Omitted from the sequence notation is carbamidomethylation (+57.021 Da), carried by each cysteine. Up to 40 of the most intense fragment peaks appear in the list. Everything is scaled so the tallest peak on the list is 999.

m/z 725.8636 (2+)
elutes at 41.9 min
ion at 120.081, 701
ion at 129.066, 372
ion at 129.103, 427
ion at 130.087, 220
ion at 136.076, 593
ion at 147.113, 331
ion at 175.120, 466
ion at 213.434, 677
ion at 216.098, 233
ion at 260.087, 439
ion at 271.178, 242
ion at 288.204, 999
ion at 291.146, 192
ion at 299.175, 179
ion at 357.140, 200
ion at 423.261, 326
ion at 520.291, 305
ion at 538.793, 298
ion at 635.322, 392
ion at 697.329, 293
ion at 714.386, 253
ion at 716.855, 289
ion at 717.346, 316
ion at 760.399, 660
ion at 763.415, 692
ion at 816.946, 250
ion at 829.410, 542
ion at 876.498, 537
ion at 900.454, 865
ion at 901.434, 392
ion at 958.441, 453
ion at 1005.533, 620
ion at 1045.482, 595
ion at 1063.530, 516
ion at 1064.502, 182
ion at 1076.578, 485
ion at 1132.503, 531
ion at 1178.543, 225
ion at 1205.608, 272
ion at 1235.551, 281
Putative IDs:
1. SGTEAELKDMITR 0.99
Mods: none | Formula: C59H103N17O23S | Bond coverage: 8 of 12 | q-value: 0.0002 | Source protein: Alpha-amylase (amy2al2, Q6DHR7) | Protein's organism: Danio rerio | Measured neutral mass: 1449.713 Da | Order not fixed by the main ion series: S1-T3, M10-T12
Identified fragments:
763.42,y6
1005.53,y8
876.50,y7
1076.58,y9
175.12,y1
635.32,y5
717.35,prec-NH3^2
520.29,y4
538.79,y9^2
716.86,prec-H2O^2
1205.61,y10
357.14,b4-H2O

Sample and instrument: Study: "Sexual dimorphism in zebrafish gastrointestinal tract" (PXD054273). The origin of the sample is Danio rerio. The protease here was trypsin. Instrument: Q Exactive HF, HCD.